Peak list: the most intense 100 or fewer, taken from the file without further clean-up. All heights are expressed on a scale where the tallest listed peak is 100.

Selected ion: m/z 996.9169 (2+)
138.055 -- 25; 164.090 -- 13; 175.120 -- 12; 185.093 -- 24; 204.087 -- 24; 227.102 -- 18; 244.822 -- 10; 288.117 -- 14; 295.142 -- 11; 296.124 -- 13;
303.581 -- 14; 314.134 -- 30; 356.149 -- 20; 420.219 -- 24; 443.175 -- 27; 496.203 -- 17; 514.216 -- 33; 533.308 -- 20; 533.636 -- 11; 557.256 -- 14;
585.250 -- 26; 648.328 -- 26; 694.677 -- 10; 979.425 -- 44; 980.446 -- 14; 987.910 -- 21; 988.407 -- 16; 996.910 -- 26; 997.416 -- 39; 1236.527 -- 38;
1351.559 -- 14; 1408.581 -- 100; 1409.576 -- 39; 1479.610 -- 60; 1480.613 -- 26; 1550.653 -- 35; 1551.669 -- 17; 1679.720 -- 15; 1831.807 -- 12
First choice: SPEEAAGDQESEDDLSASR
Conf.: confident
Modified residues: none
Calculated monoisotopic mass: 1991.8192 Da
Explained intensity: 81%
Cleavages seen: 12 of 18
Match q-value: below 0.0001
Protein's organism: Bos taurus
Precursor neutral mass: 1991.819 Da
Order not fixed by the main ion series: S1-P2, Q9-E10, S11-D13, S16-S18
Peaks accounted for: 1408.581 = y13 | 1479.610 = y14 | 979.425 = y9 | 997.416 = precursor++ isotope | 1409.576 = y13 isotope | 1236.527 = y11 | 1550.653 = y15 | 514.216 = b5 | 314.134 = b3 | 443.175 = b4 | 648.328 = y6 | 996.910 = precursor++ | 585.250 = b6 | 1480.613 = y14 isotope | 420.219 = y4 | 185.093 = b2 | 987.910 = precursor-H2O++ | 533.308 = y5 | 227.102 = internal-PE | 496.203 = b5-H2O | 1551.669 = y15 isotope | 988.407 = precursor-H2O++ isotope | 1679.720 = y16 | 1351.559 = y12 | 557.256 = a6 | 296.124 = b3-H2O | 175.120 = y1

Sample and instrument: The sample originates from Bos taurus. The sample: strain: German Holstein; material: kidney cortex and medulla; medium: total mixed ration, 15% crude protein. The digest was prepared with trypsin. Mass spectrometer: Q Exactive HF.